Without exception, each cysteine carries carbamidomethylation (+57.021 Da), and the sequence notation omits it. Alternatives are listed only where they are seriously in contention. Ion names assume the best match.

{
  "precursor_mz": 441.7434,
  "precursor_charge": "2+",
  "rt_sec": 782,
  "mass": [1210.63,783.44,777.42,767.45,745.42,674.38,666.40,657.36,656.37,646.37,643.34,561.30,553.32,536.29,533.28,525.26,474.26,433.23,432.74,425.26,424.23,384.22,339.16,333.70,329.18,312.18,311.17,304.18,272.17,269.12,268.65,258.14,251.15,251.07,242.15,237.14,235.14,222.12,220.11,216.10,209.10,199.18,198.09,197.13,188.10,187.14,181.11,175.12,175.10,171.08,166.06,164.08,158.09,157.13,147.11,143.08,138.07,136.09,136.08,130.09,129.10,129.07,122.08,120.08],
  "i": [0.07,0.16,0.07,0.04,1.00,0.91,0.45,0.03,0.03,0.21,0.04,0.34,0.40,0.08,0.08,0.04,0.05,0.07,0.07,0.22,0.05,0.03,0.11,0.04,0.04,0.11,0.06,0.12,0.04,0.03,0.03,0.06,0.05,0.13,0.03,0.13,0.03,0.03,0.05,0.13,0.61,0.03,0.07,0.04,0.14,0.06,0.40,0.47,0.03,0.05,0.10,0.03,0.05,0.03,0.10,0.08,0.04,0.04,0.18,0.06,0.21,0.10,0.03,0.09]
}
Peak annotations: 175.12 (y(1) +R); 474.26 (y(4) +GLE); 561.30 (y(5) +S); 674.38 (y(6) +L); 745.42 (y(7) +A); 209.10 (b(2) +HA); 158.09 (y(1)-NH3); 656.37 (y(6)-H2O); 657.36 (y(6)-NH3); 329.18 (y(6)-NH3^2); 304.18 (b(3)-H2O); 181.11 (a(2)); 432.74 (precursor-H2O^2); 433.23 (precursor-NH3^2); 258.14 (LSG internal)
Sequence: HALSGLER
Match confidence: secure
Also possible: none close
Formula: C37H63N13O12 | Calculated mass: 881.4719 Da | Error: +0.4 ppm | Explained intensity: 49% | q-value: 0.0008 | From protein: Laminin subunit beta-2 (LAMB2, P55268) | Species: Homo sapiens | Cleavage: one end was not made by the enzyme | Residues whose order the peaks leave open: G5-E7

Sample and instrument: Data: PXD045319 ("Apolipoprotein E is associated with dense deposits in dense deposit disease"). This one is from Homo sapiens. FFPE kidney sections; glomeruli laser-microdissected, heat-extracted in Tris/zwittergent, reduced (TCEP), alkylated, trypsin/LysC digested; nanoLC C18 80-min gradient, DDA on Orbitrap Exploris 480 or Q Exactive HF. Sample details: material: laser-microdissected glomeruli (FFPE kidney biopsy). Protein cleavage by trypsin.